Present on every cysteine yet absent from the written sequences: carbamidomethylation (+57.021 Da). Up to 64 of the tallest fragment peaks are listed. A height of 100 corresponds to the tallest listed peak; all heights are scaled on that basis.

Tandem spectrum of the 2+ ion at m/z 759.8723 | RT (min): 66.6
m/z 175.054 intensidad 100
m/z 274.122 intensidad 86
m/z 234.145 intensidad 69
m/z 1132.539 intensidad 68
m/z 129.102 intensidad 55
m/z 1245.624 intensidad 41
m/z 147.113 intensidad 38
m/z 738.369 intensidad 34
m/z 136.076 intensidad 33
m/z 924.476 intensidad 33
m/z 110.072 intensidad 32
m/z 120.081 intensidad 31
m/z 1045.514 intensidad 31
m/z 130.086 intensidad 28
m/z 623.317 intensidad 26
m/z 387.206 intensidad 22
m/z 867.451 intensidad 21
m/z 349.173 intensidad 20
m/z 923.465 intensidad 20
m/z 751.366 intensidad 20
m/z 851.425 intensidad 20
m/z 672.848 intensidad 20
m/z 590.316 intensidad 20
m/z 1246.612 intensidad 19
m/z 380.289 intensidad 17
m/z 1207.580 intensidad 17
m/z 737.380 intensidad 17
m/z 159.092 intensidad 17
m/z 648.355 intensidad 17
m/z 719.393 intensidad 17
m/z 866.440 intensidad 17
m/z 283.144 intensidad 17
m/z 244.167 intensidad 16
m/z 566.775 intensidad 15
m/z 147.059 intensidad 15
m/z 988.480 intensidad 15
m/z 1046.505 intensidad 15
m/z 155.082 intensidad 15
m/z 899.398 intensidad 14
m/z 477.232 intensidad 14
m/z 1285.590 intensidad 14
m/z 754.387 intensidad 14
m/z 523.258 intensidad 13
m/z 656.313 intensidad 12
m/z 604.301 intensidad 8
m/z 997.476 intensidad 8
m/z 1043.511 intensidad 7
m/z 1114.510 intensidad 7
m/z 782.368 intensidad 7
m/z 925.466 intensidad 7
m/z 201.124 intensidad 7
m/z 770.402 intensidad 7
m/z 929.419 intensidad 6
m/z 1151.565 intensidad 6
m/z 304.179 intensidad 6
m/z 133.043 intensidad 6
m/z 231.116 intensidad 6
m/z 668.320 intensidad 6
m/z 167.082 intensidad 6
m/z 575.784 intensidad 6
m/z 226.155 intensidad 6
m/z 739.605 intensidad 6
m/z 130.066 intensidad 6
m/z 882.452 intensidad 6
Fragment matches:
m/z 147.113: y1 +K
m/z 234.145: y2 +S
m/z 349.173: y3 +D
m/z 477.232: y4 +Q
m/z 590.316: y5 +L
m/z 737.380: y6 +F
m/z 851.425: y7 +N
m/z 988.480: y8 +H
m/z 1045.514: y9 +G
m/z 523.258: y9^2
m/z 1132.539: y10 +S
m/z 566.775: y10^2
m/z 1245.624: y11 +L
m/z 623.317: y11^2
m/z 672.848: y12^2 +V
m/z 175.054: b1 +(carb)-M
m/z 274.122: b2 +V
m/z 387.206: b3 +L
m/z 668.320: b6 +SGH
m/z 782.368: b7 +N
m/z 929.419: b8 +F
m/z 1285.590: b11 +LQD
m/z 129.102: y1-H2O
m/z 130.086: y1-NH3
m/z 147.059: a1
m/z 751.366: p-NH3^2
m/z 201.124: int. LS
m/z 110.072: imm H
m/z 120.081: imm F
Ranked matches:
1. (carb)-MVLSGHNFLQDSK: 99%
Mods: carbamylation on the N-terminus | Chemical formula: C65H103N19O21S | Theoretical neutral mass: 1517.7297 Da | Matched intensity: 65% | Protein's organism: Homo sapiens | Measured neutral mass: 1517.730 Da | Order not shown by the fragments: none

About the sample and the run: This sample is of Homo sapiens origin. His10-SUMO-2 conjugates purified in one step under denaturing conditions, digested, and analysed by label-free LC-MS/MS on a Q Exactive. Recorded for this sample: strain: U2OS; treatment: untreated; time: 0 h; extract: His10-SUMO-2 conjugate purification (denaturing). Protein cleavage by trypsin. Ion dissociation was performed by HCD.